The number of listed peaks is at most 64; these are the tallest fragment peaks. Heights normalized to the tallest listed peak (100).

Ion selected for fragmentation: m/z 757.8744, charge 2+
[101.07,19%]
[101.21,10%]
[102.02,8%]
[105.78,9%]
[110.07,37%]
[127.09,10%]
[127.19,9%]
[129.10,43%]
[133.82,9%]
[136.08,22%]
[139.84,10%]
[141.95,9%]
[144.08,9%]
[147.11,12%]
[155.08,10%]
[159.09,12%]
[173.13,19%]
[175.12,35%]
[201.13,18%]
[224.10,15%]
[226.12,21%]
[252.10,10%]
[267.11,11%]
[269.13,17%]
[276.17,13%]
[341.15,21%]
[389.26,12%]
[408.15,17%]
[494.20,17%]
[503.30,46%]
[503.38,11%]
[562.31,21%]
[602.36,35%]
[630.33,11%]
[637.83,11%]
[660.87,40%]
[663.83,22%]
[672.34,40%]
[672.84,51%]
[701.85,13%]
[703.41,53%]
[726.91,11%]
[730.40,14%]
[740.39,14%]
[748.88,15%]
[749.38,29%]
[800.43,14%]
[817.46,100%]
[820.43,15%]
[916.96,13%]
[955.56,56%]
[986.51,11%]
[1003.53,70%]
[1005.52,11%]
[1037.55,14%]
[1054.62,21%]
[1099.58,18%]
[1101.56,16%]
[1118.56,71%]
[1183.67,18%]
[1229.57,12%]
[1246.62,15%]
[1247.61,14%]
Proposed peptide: NGPQDWNTVNLTR
Estimated confidence: secure, 99%
Formula: C64H99N21O22; Theoretical neutral mass: 1513.7274 Da; Intensity explained: 57%; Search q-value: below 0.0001; Species: Acididesulfobacillus acetoxydans; Residues whose order the peaks leave open: N1-G2
Peaks accounted for: 175.12 (y1), 276.17 (y2), 389.26 (y3), 503.30 (y4), 602.36 (y5), 703.41 (y6), 817.46 (y7), 1003.53 (y8), 1118.56 (y9), 1246.62 (y10), 672.34 (y11(2+)), 269.13 (b3), 800.43 (y7-17), 986.51 (y8-17), 663.83 (y11-17(2+)), 252.10 (b3-17), 494.20 (b5-18), 144.08 (a2), 748.88 (parent-18(2+)), 127.09 (internal GP-28), 155.08 (internal GP), 173.13 (internal TV-28), 201.13 (internal TV), 226.12 (internal PQ), 341.15 (internal PQD), 101.07 (imm(Q)), 159.09 (imm(W)), 672.84 (y11(2+) 13C)

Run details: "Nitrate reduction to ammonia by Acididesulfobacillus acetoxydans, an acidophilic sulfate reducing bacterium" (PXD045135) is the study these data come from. Species of origin: Acididesulfobacillus acetoxydans. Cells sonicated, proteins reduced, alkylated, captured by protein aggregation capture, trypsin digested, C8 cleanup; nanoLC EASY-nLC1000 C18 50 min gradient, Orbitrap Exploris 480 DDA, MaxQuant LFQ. Sample details: strain: DSM 29876; material: cells; medium: anoxic basal medium with glycerol and yeast extract; time: mid-exponential phase; treatment: nitrate as electron acceptor (20 mM nitrate). Cleaved with trypsin. Fragment spectra were generated by HCD and measured on Orbitrap Exploris 480.